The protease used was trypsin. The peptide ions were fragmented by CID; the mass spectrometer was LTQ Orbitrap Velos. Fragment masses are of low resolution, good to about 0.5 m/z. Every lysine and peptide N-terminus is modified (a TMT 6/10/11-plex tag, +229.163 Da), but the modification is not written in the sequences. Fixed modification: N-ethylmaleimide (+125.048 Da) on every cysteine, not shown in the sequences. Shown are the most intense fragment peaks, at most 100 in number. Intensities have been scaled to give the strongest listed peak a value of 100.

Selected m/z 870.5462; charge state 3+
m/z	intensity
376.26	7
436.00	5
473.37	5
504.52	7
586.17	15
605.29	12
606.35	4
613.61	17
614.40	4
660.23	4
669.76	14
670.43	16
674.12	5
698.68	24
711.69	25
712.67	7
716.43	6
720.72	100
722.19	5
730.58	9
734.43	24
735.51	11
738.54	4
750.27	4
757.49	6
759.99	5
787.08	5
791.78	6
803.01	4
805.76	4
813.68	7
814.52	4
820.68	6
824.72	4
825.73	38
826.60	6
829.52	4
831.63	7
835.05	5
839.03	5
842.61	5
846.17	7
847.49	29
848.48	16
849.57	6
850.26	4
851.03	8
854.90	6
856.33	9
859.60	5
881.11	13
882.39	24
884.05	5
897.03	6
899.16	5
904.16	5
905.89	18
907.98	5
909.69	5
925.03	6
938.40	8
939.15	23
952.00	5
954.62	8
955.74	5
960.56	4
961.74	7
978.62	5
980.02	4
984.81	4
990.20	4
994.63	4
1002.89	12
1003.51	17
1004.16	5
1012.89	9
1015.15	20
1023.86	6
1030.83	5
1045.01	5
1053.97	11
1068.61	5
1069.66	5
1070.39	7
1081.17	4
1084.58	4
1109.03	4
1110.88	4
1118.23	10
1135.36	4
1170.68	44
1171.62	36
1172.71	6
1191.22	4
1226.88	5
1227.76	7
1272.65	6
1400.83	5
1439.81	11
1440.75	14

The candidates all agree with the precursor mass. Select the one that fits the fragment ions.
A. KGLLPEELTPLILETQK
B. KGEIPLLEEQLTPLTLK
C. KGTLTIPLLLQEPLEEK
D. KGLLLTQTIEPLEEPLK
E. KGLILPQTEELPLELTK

A = KGLLPEELTPLILETQK.

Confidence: 99%
Fragment matches:
* 720.72 = b9++
* 1170.68 = y8+
* 825.73 = b11++
* 1171.62 = y8+ isotope
* 847.49 = y5+
* 734.43 = y4+
* 882.39 = b12++
* 613.61 = b7++
* 848.48 = y5+ isotope
* 586.17 = y8++
* 669.76 = b8++
* 605.29 = y3+
* 1002.89 = b14++ or y16-H2O++
* 1053.97 = b15++
* 1439.81 = b9+
* 735.51 = y4+ isotope
* 938.40 = b13++
* 376.26 = y1+
* 960.56 = y6+
* 606.35 = y3+ isotope